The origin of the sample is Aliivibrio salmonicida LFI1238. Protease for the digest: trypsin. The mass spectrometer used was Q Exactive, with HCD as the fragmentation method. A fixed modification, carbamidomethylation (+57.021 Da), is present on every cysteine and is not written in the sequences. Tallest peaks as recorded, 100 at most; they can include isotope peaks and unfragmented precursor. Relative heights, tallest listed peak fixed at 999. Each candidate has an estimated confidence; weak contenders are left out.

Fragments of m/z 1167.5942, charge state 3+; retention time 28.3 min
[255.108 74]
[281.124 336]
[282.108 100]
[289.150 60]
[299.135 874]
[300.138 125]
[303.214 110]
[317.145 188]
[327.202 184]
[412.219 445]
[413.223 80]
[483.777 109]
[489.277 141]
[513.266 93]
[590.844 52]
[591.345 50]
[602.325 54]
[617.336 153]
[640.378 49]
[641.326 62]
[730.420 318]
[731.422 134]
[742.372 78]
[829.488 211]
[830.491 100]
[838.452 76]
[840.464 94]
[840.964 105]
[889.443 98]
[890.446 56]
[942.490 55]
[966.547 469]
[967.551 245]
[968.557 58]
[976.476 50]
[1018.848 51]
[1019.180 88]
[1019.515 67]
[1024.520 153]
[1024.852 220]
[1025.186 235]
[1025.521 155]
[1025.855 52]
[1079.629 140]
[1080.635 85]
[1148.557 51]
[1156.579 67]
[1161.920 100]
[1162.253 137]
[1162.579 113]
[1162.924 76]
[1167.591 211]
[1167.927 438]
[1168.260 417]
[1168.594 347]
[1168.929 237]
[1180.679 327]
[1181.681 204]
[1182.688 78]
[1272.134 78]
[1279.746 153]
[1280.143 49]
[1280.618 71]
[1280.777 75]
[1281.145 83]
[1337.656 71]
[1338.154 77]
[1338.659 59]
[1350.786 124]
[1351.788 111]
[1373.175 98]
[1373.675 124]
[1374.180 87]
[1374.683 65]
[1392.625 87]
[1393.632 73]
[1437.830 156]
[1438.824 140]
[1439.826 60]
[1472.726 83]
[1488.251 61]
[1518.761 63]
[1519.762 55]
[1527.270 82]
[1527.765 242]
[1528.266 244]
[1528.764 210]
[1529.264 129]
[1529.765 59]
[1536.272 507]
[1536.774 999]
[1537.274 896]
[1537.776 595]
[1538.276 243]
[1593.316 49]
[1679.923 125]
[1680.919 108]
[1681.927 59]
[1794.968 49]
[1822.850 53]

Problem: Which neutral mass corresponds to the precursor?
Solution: Using (m/z − 1.00728) × 3, the mass is 3499.761 Da.

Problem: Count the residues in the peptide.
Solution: Peptide length = 32 residues.

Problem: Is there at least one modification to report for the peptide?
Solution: None.

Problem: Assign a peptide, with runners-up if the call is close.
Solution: NTTIPTKADQTFSTAEDNQSAVTIHVLQGERK
Match confidence: confident, 99%
Other possibilities: n/a

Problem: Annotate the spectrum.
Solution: 1536.774 -> y28++ M+1 | 1537.274 -> y28++ M+2 | 299.135 -> b3-H2O+ | 1537.776 -> y28++ M+3 | 1536.272 -> y28++ | 966.547 -> y8+ | 412.219 -> b4-H2O+ | 1167.927 -> prec+++ M+1 | 1168.260 -> prec+++ M+2 | 1168.594 -> prec+++ M+3 | 1180.679 -> y10+ | 730.420 -> y6+ | 967.551 -> y8+ M+1 | 1528.266 -> y28-NH3++ M+1 | 1527.765 -> y28-NH3++ | 1167.591 -> prec+++ | 829.488 -> y7+ | 1528.764 -> y28-NH3++ M+2 | 1181.681 -> y10+ M+1 | 317.145 -> b3+ | 327.202 -> internal PTK | 1279.746 -> y11+ | 617.336 -> y5+ | 489.277 -> y4+ | 1079.629 -> y9+ | 1162.253 -> prec-NH3+++ M+1 | 731.422 -> y6+ M+1 | 1529.264 -> y28-NH3++ M+3 | 300.138 -> b3-H2O+ M+1 | 1679.923 -> y15+ | 1350.786 -> y12+ | 1373.675 -> y25++ M+1 | 1162.579 -> prec-NH3+++ M+2 | 1351.788 -> y12+ M+1 | 303.214 -> y2+ | 483.777 -> y8++ | 1680.919 -> y15+ M+1 | 840.964 -> y15++ M+1 | 1161.920 -> prec-NH3+++ | 830.491 -> y7+ M+1 | 1373.175 -> y25++ | 840.464 -> y15++ | 513.266 -> internal PTKAD | 1374.180 -> y25++ M+2 | 1080.635 -> y9+ M+1 | 1527.270 -> y28-H2O++ | 413.223 -> b4-H2O+ M+1 | 1182.688 -> y10+ M+2 | 1162.924 -> prec-NH3+++ M+3 | 1374.683 -> y25++ M+3 | 641.326 -> internal PTKADQ | 289.150 -> a3+ | 1681.927 -> y15+ M+2 | 968.557 -> y8+ M+2 | 942.490 -> b9+ | 590.844 -> y10++ | 591.345 -> y10++ M+1 | 1280.143 -> y23++ | 640.378 -> y11++

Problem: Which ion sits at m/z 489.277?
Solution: Assignment for m/z 489.277: y4+, i.e. the last 4 residues (GERK), charge 1+.

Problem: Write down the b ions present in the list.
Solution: b3 and b9.

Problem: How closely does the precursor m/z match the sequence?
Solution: Theoretical m/z = 1167.5920, thus error = +1.8 ppm.